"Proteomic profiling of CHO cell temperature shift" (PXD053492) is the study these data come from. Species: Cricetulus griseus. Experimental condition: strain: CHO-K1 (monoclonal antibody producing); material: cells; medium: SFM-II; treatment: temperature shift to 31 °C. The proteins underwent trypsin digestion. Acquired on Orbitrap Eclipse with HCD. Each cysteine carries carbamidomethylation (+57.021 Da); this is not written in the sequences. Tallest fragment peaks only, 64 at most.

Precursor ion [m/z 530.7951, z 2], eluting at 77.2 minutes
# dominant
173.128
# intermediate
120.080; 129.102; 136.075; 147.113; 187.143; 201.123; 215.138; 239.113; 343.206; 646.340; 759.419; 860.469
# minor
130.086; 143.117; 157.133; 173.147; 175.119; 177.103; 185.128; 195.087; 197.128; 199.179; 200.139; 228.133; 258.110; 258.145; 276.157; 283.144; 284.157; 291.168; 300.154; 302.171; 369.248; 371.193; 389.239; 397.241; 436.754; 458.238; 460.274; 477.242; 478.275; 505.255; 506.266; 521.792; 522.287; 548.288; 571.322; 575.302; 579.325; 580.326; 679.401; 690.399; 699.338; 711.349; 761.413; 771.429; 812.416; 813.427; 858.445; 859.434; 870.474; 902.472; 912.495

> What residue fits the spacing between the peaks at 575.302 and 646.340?
The gap amounts to 71.038; the matching residue is alanine (A) at residue mass 71.037.

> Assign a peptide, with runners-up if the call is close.
1) SLTLADALEK: 0.99

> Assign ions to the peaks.
147.11: y(1), 276.16: y(2), 389.24: y(3), 460.27: y(4), 575.30: y(5), 646.34: y(6), 759.42: y(7), 860.47: y(8), 201.12: b(2), 302.17: b(3), 129.10: y(1)-H2O, 130.09: y(1)-NH3, 258.15: y(2)-H2O, 478.28: y(9)-H2O^2+, 284.16: b(3)-H2O, 397.24: b(4)-H2O, 173.13: a(2), 521.79: precursor-H2O^2+, 522.29: precursor-NH3^2+, 157.13: int(LA-CO), 185.13: int(LA), 187.14: int(LT-CO), 197.13: int(LT-H2O), 215.14: int(LT), 258.11: int(ADA), 300.15: int(LAD), 371.19: int(LADA)